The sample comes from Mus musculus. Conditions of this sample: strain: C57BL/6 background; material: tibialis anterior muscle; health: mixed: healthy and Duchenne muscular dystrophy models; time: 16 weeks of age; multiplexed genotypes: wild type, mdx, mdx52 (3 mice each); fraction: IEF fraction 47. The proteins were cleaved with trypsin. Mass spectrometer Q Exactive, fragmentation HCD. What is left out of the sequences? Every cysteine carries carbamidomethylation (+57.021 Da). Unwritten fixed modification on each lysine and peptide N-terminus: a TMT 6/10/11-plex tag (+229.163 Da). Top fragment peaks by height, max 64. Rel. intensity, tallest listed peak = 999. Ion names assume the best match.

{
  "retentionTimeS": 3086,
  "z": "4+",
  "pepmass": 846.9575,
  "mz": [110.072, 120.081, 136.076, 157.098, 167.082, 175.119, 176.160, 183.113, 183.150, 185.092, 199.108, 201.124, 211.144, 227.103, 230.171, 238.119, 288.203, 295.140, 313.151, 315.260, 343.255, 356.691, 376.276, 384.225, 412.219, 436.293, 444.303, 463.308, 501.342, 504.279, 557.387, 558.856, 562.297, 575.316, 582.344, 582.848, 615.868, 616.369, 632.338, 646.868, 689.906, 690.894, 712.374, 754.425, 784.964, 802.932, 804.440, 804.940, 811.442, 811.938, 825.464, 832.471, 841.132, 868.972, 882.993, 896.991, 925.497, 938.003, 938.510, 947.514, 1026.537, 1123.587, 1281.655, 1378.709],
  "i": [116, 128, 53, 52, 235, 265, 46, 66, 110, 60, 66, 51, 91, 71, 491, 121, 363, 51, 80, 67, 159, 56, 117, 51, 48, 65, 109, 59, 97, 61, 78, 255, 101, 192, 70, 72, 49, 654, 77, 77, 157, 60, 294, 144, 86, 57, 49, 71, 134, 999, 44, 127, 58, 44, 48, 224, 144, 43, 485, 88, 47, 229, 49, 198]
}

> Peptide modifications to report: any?
Yes, deamidation on N6.

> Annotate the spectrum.
y1+ +R 175.119
y2+ +I 288.203
y4+ +SE 504.279
y5+ +A 575.316
y6+ +H 712.374
y6++ 356.691
y7+ +V 811.442
y9+ +TN 1026.537
y10+ +P 1123.587
y10++ 562.297
y12+ +SA 1281.655
y13+ +P 1378.709
b1+ +I 343.255
b2+ +T 444.303
b3+ +I 557.387
b5++ +SK 501.342
b6++ +N[+0.9840] 558.856
b7++ +D 616.369
b8++ +F 689.906
b9++ +E 754.425
b10++ +D 811.938
b12++ +AV 896.991
b13++ +T 947.514
b10-H2O++ 802.932
b13-H2O++ 938.510
a1+ 315.260
internal PS-CO 157.098
internal PS-H2O 167.082
internal IS-H2O 183.113
internal IP-CO 183.150
internal PS 185.092
internal PT 199.108
internal IS 201.124
internal IP 211.144
internal PTN-H2O 295.140
internal PTN 313.151
internal PTNV 412.219
immonium H 110.072
immonium F 120.081
whole tag 230.171

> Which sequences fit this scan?
ITISKN[+0.9840]DFEDAVTIPSAPTNVHASEIR - 99%

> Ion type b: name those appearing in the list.
b1, b2, b3, b5, b6, b7, b8, b9, b10, b12 and b13.

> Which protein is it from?
Myomesin-3 (Myom3, A2ABU4), residues 488 to 514.

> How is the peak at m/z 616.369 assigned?
It is b7++ at m/z 616.369: the first 7 residues (ITISKND), charge 2+.

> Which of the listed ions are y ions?
y1, y2, y4, y5, y6, y7, y9, y10, y12 and y13.